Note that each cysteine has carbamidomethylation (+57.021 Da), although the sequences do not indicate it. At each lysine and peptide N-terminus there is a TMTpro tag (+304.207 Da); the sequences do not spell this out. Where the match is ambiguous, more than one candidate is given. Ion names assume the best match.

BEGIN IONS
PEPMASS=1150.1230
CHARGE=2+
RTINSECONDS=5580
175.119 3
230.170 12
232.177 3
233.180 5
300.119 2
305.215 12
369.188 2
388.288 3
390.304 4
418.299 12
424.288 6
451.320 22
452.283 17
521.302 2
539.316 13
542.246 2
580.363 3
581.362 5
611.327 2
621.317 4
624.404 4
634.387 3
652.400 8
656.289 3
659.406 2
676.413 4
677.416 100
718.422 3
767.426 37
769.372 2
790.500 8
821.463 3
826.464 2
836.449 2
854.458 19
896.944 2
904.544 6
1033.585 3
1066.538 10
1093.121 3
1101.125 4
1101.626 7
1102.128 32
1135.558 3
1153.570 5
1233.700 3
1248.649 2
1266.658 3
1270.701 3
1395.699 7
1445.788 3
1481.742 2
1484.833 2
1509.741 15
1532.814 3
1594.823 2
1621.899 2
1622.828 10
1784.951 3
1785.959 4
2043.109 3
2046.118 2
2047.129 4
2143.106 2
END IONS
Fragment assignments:
- DSP internal, 300.119
- intact tag, 305.215
- a1, 424.288
- y1, 451.320
- b1, 452.283
- b2-H2O, 521.302
- b2, 539.316
- PDSLE internal, 542.246
- y2, 580.363
- a3, 624.404
- b3-H2O, 634.387
- b3, 652.400
- PDSLEN internal, 656.289
- y3-H2O, 659.406
- y3, 677.416
- b4, 767.426
- y4, 790.500
- a5, 826.464
- b5-H2O, 836.449
- b5, 854.458
- y5, 904.544
- y6, 1033.585
- b7, 1066.538
- b8-H2O, 1135.558
- b8, 1153.570
- y8, 1233.700
- b9-H2O, 1248.649
- b9, 1266.658
- b10, 1395.699
- y10, 1445.788
- a11, 1481.742
- b11, 1509.741
- y11, 1532.814
- a12, 1594.823
- b12, 1622.828
Likeliest peptide: FSIDSPDSLENIPEK
Probability: 99%
Monoisotopic mass: 2298.2240 Da; Error: +3.2 ppm; Bonds covered: 13 of 14; Precursor neutral mass: 2298.231 Da; Termini: one end was not made by the enzyme

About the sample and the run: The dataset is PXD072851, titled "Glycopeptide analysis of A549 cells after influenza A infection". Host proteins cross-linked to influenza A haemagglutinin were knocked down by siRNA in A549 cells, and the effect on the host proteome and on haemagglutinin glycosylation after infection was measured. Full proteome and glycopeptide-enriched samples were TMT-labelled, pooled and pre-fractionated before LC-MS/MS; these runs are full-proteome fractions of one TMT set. The proteins were cleaved with trypsin. Precursors were fragmented using HCD.